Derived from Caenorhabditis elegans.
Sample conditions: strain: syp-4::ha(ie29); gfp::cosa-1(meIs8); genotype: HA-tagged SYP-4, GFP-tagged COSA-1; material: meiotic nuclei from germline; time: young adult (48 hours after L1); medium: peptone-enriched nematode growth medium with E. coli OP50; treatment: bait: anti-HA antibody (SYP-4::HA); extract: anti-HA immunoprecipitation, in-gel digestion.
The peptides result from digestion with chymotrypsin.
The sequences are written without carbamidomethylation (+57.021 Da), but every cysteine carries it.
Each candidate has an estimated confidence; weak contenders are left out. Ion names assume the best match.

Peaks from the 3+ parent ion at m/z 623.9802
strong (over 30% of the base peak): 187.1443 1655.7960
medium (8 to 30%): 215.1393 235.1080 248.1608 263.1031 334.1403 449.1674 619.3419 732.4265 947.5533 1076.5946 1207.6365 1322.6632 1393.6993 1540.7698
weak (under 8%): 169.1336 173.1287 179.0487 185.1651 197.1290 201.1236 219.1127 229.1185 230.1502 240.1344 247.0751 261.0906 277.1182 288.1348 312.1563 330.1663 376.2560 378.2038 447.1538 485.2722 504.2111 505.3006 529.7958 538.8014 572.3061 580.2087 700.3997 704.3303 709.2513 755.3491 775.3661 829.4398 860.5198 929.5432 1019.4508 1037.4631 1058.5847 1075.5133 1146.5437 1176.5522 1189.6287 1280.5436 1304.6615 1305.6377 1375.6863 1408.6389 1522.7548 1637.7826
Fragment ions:
y2	248.1608
y3	376.2560
y4	505.3006
y5	619.3419
y6	732.4265
y7	860.5198
y8	947.5533
y9	1076.5946
y9(2+)	538.8014
y10	1207.6365
y11	1322.6632
y12	1393.6993
y13	1540.7698
y14	1655.7960
b2	215.1393
b3	330.1663
y2-H2O	230.1502
y8-H2O	929.5432
y9-H2O	1058.5847
y9-H2O(2+)	529.7958
y10-H2O	1189.6287
y11-H2O	1304.6615
y11-NH3	1305.6377
y12-H2O	1375.6863
y13-H2O	1522.7548
y14-H2O	1637.7826
b2-H2O	197.1290
b3-H2O	312.1563
a2	187.1443
internal-ID-CO	201.1236
internal-FA	219.1127
internal-ID	229.1185
internal-DF-CO	235.1080
internal-DM	247.0751
internal-ME	261.0906
internal-DF	263.1031
internal-DFA	334.1403
internal-ADME	447.1538
internal-DFAD	449.1674
internal-KINE	485.2722
Possible sequences: {"TIDFADMESKINEKTK": 0.99}
Modifications: none
Elemental formula: C80H132N20O29S
Theoretical neutral mass: 1868.9190 Da
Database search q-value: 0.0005
Protein: Kynurenine--oxoglutarate transaminase (nkat-3, Q8MP09)
Taxon: Caenorhabditis elegans
Termini: one end was not made by the enzyme
Stretches of unproven order: T1-I2, T15-K16